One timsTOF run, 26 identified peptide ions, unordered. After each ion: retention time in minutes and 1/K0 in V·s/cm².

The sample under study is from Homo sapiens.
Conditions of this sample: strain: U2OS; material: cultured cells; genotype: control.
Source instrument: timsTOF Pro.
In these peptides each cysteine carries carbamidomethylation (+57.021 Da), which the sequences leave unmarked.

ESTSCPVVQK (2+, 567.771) RT 3.9 min; 1/K0 = 0.875
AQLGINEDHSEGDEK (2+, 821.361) RT 7.4 min; 1/K0 = 1.060
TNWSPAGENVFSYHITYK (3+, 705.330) RT 23.4 min; 1/K0 = 0.952
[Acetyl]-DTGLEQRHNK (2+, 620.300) RT 9.7 min; 1/K0 = 0.934
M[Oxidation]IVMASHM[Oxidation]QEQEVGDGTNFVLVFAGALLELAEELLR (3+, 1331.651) RT 47.3 min; 1/K0 = 1.222
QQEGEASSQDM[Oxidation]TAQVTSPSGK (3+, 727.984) RT 7.0 min; 1/K0 = 0.930
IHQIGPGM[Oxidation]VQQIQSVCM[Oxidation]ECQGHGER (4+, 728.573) RT 15.3 min; 1/K0 = 0.925
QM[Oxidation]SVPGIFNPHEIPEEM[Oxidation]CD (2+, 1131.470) RT 22.6 min; 1/K0 = 1.209
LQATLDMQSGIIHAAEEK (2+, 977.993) RT 21.3 min; 1/K0 = 1.225
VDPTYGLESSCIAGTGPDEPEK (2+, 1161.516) RT 19.2 min; 1/K0 = 1.256
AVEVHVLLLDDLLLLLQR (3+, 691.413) RT 46.2 min; 1/K0 = 0.972
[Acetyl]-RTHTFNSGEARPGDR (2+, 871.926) RT 15.1 min; 1/K0 = 1.073
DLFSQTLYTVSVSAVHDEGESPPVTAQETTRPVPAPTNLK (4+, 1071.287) RT 31.6 min; 1/K0 = 1.228
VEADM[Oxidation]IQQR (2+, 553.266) RT 5.3 min; 1/K0 = 0.866
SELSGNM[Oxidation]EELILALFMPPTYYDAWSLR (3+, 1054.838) RT 45.3 min; 1/K0 = 1.105
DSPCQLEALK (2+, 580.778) RT 13.9 min; 1/K0 = 0.898
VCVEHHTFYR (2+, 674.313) RT 7.9 min; 1/K0 = 0.988
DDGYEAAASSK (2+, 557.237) RT 2.9 min; 1/K0 = 0.859
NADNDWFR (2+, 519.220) RT 14.6 min; 1/K0 = 0.859
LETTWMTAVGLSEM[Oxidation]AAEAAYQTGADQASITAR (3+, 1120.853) RT 36.3 min; 1/K0 = 1.150
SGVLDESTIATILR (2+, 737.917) RT 28.4 min; 1/K0 = 1.028
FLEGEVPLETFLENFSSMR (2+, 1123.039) RT 41.6 min; 1/K0 = 1.247
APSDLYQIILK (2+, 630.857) RT 26.1 min; 1/K0 = 0.970
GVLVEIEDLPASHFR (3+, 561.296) RT 25.5 min; 1/K0 = 0.878
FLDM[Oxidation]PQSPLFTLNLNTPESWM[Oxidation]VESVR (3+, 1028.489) RT 35.6 min; 1/K0 = 1.073
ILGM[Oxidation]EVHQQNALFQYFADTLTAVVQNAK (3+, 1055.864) RT 43.2 min; 1/K0 = 1.147